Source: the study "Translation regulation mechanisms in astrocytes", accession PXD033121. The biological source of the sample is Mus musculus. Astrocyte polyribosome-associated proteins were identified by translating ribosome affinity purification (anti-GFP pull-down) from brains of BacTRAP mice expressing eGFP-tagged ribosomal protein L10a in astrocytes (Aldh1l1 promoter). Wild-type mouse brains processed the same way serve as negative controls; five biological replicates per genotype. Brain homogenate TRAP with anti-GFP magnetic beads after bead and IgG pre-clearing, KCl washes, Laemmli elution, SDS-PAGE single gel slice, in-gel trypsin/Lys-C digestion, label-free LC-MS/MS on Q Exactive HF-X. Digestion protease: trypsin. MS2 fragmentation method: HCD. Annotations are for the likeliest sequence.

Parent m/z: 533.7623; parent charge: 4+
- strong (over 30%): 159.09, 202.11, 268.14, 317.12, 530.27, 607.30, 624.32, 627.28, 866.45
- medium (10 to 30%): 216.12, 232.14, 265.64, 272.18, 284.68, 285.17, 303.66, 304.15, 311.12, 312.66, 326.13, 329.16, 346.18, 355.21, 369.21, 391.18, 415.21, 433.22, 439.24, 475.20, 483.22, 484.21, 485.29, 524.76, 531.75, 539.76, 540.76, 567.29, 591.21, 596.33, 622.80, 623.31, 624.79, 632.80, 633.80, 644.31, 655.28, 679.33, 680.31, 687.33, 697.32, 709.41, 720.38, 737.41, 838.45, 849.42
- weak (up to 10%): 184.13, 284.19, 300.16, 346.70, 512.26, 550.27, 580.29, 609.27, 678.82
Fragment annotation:
- 232.14: y2
- 346.18: y3
- 433.22: y4
- 530.27: y5
- 265.64: y5^2
- 644.31: y6
- 484.21: y9^2
- 540.76: y10^2
- 633.80: y11^2
- 285.17: b2
- 439.24: b4
- 624.32: b6
- 312.66: b6^2
- 737.41: b7
- 369.21: b7^2
- 866.45: b8
- 329.16: y3-17
- 415.21: y4-18
- 512.26: y5-18
- 627.28: y6-17
- 475.20: y9-18^2
- 531.75: y10-18^2
- 624.79: y11-18^2
- 268.14: b2-17
- 550.27: b5-17
- 607.30: b6-17
- 303.66: b6-18^2
- 304.15: b6-17^2
- 720.38: b7-17
- 849.42: b8-17
- 596.33: a6
- 709.41: a7
- 838.45: a8
- 300.16: internal GLE
- 159.09: immonium W
Suggested sequence: QRPGQGLEWIGEINPSNGR, carrying an aluminium ion in place of three protons (+23.958 Da) at an undetermined site, probable, 90%
Precursor neutral mass: 2131.020 Da